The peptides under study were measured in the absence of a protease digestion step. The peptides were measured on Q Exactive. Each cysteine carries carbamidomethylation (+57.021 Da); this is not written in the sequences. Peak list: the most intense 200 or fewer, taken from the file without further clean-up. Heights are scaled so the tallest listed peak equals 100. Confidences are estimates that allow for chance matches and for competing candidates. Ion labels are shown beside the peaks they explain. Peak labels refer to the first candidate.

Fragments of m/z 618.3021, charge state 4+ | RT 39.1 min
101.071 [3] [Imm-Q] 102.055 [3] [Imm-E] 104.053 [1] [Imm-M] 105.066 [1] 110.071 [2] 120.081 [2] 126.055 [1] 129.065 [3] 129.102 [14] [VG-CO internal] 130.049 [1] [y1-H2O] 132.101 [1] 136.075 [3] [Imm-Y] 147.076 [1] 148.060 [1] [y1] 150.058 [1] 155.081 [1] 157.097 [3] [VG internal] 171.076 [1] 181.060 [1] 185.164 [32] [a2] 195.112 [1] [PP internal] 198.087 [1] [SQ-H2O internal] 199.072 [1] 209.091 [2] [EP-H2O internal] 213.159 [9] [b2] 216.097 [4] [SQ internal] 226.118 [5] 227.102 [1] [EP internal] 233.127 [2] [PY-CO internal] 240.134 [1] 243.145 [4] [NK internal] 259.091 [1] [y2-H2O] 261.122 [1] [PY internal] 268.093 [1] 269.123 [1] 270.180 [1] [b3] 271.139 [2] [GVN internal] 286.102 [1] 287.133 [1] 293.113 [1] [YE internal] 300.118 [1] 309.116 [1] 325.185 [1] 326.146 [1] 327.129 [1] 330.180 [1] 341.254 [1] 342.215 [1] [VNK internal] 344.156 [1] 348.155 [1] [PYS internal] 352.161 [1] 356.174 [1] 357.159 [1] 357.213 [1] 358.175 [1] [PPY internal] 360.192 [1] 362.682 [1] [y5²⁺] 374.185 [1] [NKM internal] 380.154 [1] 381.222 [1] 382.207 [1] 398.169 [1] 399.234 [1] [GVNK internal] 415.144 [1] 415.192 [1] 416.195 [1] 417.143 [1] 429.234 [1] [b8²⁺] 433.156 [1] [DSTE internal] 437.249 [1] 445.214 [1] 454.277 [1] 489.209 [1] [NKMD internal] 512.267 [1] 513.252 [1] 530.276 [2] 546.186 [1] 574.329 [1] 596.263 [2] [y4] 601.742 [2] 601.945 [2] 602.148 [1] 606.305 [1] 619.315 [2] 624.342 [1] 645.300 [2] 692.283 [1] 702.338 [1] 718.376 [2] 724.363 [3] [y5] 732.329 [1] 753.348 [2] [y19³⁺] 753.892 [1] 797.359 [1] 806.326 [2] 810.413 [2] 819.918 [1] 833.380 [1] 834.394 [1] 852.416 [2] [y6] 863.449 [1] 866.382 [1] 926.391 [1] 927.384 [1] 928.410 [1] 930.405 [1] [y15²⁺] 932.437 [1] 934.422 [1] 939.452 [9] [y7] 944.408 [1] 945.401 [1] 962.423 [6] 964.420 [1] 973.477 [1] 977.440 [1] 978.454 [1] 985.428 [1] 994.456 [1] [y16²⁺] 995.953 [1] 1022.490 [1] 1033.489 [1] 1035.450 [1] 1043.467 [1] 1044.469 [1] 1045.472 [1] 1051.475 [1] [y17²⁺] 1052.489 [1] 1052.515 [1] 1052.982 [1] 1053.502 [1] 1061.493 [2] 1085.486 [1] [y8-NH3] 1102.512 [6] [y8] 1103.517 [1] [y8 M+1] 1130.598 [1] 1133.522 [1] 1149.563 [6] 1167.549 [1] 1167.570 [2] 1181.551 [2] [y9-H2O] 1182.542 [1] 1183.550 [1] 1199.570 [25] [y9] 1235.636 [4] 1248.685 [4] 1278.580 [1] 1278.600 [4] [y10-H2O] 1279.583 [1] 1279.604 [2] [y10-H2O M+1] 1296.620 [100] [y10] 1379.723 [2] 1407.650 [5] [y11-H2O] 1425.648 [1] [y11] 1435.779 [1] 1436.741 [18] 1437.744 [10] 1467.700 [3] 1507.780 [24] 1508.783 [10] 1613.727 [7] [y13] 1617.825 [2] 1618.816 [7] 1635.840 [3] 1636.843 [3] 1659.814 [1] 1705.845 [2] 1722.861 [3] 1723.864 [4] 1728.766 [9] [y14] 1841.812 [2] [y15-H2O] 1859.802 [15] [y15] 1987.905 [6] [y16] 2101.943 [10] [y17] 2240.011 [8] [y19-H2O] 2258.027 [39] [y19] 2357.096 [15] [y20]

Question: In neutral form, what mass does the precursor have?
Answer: 2469.179 Da; that is (m/z − 1.00728) times 4.

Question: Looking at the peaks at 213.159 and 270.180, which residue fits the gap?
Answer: The observed gap, 57.021, agrees with the residue mass of glycine (G), 57.021.

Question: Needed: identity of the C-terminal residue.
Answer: Residue: glutamate (E).

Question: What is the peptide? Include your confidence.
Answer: IVGVNKMDSTEPPYSQKRYEE (99%)

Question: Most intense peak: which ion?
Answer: That's y10 at m/z 1296.620, in other words the last 10 residues (PPYSQKRYEE), charge 1+.

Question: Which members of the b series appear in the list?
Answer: b2, b3 and b8.

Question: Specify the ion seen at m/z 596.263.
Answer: m/z 596.263 = y4; the last 4 residues (RYEE), charge 1+.